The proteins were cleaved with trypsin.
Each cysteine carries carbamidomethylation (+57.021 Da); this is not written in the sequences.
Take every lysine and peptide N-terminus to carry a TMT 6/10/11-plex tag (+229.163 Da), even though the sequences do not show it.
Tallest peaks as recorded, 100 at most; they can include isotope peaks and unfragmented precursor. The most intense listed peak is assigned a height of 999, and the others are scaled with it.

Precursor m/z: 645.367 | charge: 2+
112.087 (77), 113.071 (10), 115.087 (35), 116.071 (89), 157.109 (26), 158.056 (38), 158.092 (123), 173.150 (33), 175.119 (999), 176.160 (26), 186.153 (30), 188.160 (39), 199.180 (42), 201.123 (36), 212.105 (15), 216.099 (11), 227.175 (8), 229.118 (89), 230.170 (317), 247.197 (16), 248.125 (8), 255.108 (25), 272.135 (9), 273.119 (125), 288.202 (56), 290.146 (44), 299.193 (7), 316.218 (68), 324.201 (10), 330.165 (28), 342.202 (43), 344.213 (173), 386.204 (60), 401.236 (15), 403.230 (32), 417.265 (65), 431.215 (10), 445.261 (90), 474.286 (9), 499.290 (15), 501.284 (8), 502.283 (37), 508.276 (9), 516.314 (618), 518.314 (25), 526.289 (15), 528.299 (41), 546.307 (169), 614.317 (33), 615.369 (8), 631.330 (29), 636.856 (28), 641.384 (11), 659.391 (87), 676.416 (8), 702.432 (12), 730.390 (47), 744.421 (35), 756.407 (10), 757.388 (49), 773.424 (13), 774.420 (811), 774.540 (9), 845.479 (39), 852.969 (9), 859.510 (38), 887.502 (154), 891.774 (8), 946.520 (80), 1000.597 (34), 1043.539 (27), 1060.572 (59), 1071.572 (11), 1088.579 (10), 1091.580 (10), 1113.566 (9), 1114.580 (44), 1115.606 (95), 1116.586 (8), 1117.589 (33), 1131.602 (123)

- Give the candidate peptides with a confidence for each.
  NTTLDLLDR - almost certain, 99%

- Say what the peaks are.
  * 112.087 = imm. R-NH3
* 157.109 = y1-H2O
* 158.092 = y1-NH3
* 175.119 = y1
* 199.180 = int. LL-CO
* 201.123 = int. LD-CO
* 227.175 = int. LL
* 229.118 = int. LD
* 230.170 = tag ion
* 272.135 = y2-H2O
* 273.119 = y2-NH3
* 290.146 = y2
* 316.218 = a1
* 330.165 = int. TLD
* 342.202 = int. LDL
* 344.213 = b1
* 386.204 = y3-NH3
* 403.230 = y3
* 417.265 = a2
* 431.215 = int. TTLD
* 445.261 = b2
* 499.290 = y4-NH3
* 516.314 = y4
* 518.314 = a3
* 528.299 = b3-H2O
* 546.307 = b3
* 614.317 = y5-NH3
* 636.856 = prec-NH3++
* 641.384 = b4-H2O
* 659.391 = b4
* 744.421 = y6
* 756.407 = b5-H2O
* 757.388 = b5-NH3
* 774.420 = b5
* 845.479 = y7
* 859.510 = a6
* 887.502 = b6
* 946.520 = y8
* 1115.606 = b8

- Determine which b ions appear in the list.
  b1, b2, b3, b4, b5, b6 and b8.

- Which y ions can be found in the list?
  y1, y2, y3, y4, y6, y7 and y8.